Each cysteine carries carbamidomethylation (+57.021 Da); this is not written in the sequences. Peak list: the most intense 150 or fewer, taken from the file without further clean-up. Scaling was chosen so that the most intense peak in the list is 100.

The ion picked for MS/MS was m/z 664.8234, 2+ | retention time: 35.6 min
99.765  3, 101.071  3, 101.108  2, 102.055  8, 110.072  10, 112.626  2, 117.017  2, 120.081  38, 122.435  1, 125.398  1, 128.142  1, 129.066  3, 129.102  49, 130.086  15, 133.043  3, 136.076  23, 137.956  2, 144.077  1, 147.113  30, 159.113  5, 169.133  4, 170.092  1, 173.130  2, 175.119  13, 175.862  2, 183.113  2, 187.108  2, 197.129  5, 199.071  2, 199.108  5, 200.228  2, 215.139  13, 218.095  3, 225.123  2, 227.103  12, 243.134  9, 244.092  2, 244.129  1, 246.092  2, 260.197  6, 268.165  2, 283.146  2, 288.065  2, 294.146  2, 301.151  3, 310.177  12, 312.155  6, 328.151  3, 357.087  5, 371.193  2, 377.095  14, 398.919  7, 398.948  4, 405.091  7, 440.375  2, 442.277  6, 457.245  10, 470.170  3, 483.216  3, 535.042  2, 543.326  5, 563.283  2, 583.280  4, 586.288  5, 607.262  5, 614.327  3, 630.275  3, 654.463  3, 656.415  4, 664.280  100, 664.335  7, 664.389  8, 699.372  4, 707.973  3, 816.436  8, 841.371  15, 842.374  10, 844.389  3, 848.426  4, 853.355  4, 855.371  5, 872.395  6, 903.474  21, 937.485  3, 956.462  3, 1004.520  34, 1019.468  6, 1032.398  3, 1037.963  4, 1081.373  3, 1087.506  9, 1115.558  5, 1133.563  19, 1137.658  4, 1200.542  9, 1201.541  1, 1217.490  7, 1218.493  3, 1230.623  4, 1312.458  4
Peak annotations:
147.113 → y1 +K
310.177 → y2 +Y
457.245 → y3 +F
586.288 → y4 +E
699.372 → y5 +L
1200.542 → y9
244.129 → b2 +KD
630.275 → b5 +EQE
872.395 → b7 +LE
1019.468 → b8 +F
129.102 → y1-H2O
130.086 → y1-NH3
227.103 → b2-NH3
483.216 → b4-H2O
855.371 → b7-NH3
101.108 → a1
371.193 → QEL internal
101.071 → immonium Q
102.055 → immonium E
120.081 → immonium F
136.076 → immonium Y
1201.541 → y9 13C
Proposed peptide: KDEQELEFYK
Assignment confidence: confident, 99%
Mass error: +2.0 ppm
Intensity explained: 33%
Backbone bonds with an ion: 7 of 9
Taxon: Schistosoma mansoni
Order not fixed by the main ion series: E3-E5
Probable second peptide in the scan: VPETSCITPAVR, charge 2, m/z 665.35; its peaks: y1 175.119, b2 197.129, y4 442.277, y5 543.326, y7 816.436, y8 903.474, y9 1004.520, y10 1133.563, y11 1230.623

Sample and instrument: Sample species: Schistosoma mansoni. Conditions of this sample: material: esophageal fragment; time: adult, 45 days after mouse infection. Digestion protease: trypsin.